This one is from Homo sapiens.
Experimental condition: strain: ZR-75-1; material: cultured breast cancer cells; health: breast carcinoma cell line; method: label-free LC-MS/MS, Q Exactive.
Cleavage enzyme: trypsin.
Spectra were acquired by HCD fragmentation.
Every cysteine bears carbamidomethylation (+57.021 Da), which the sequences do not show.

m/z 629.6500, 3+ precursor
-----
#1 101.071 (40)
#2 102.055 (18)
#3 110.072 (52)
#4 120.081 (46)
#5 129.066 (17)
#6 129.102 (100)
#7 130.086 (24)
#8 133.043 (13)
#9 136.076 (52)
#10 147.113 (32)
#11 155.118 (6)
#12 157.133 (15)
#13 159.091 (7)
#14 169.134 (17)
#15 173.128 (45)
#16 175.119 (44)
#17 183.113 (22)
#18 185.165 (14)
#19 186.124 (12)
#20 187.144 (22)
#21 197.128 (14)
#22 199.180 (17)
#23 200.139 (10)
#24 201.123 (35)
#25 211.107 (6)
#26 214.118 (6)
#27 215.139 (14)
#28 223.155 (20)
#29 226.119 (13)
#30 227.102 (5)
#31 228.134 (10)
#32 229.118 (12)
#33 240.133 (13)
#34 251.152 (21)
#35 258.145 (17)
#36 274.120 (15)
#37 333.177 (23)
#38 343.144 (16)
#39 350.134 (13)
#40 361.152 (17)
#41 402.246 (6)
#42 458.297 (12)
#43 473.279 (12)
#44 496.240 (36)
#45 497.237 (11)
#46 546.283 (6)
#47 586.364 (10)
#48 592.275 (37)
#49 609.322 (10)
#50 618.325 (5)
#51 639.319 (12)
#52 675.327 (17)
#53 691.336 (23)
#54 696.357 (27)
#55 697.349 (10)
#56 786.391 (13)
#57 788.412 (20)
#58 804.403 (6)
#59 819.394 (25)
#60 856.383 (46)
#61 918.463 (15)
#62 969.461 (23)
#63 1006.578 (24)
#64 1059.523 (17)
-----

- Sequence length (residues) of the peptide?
  It has 16 residues.

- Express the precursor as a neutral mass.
  1885.928 Da, where the mass equals 3 times (m/z − 1.00728).

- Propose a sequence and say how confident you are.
  NKFSDVQVLCSLYGEK
Assignment confidence: 99%

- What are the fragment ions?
  101.071 is imm(Q), 102.055 is imm(E), 120.081 is imm(F), 129.102 is y1-H2O, 130.086 is y1-NH3, 133.043 is imm(C(cam)), 136.076 is imm(Y), 147.113 is y1, 226.119 is b2-NH3, 258.145 is y2-H2O, 333.177 is y3, 343.144 is int(LCS-H2O), 350.134 is int(FSD), 361.152 is int(LCS), 496.240 is y4, 592.275 is b5, 609.322 is y5, 639.319 is y11-H2O^2, 691.336 is b6, 696.357 is y6, 697.349 is y12-NH3^2, 819.394 is b7, 856.383 is y7, 918.463 is b8, 969.461 is y8

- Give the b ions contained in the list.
  b5, b6, b7 and b8.